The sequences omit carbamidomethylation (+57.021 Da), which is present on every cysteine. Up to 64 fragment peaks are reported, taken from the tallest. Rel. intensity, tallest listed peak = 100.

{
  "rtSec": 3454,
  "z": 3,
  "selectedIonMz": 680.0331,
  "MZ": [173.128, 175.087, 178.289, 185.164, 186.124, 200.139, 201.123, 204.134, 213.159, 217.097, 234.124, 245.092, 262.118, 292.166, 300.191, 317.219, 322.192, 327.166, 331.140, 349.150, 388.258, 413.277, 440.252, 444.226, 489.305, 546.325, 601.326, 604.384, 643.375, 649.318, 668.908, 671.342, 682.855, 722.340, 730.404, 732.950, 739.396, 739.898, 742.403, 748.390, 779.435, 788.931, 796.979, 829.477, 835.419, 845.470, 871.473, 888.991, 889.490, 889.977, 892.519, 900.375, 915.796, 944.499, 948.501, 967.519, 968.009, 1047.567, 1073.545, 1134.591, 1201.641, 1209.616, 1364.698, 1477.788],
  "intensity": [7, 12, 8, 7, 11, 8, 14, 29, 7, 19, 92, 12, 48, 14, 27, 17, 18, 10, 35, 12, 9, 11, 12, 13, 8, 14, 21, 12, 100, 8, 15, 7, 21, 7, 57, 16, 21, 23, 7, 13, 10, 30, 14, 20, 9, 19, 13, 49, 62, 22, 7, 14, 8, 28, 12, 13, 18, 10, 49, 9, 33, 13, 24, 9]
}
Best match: NFSLVLYKEDVSPGTAIGK
Confidence: confident, 99%
Modified residues: none
Formula: C93H148N22O29
Precursor error: -0.4 ppm
Share of listed intensity explained: 78%
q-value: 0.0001
Protein's organism: Mus musculus
Measured neutral mass: 2037.077 Da
Order not fixed by the main ion series: N1-F2, G18-K19
Identified fragments:
- y7, 643.38
- a2, 234.12
- y17^2+i, 889.49
- y8, 730.40
- y17^2, 888.99
- y11, 1073.55
- b2, 262.12
- b3-H2O, 331.14
- y12, 1201.64
- y15^2, 788.93
- y2, 204.13
- y10, 944.50
- y3-NH3, 300.19
- y13, 1364.70
- y14^2+i, 739.90
- y12^2, 601.33
- y14^2, 739.40
- y13^2, 682.86
- y9, 829.48
- y16^2, 845.47
- y7^2, 322.19
- y3, 317.22
- int(SL), 201.12
- int(YK), 292.17
- y6, 546.33
- b10, 1209.62
- b4-H2O, 444.23
- int(PGTAI), 440.25
- b3, 349.15
- b2-NH3, 245.09
- y2-H2O, 186.12
- int(SLVL), 413.28
- int(PGTA), 327.17
- y14, 1477.79
- y4, 388.26
- y5, 489.31
- int(SL-CO), 173.13
- int(LV-CO), 185.16
- int(LV), 213.16

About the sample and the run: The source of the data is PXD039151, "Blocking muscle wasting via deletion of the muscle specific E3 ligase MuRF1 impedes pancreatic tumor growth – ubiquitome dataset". Species sampled: Mus musculus. Tibialis anterior muscles pooled per group (3-6 mice), proteins extracted and trypsin digested, diGly (K-ε-GG) peptides enriched with the PTMScan Ubiquitin Remnant Motif kit, LC-MS/MS on Orbitrap Fusion Lumos. Experimental condition: material: tibialis anterior muscle (pooled); extract: diGly (K-ε-GG) ubiquitin remnant peptide enrichment. The proteins had been digested by trypsin. Mass spectrometer Orbitrap Fusion Lumos, fragmentation HCD.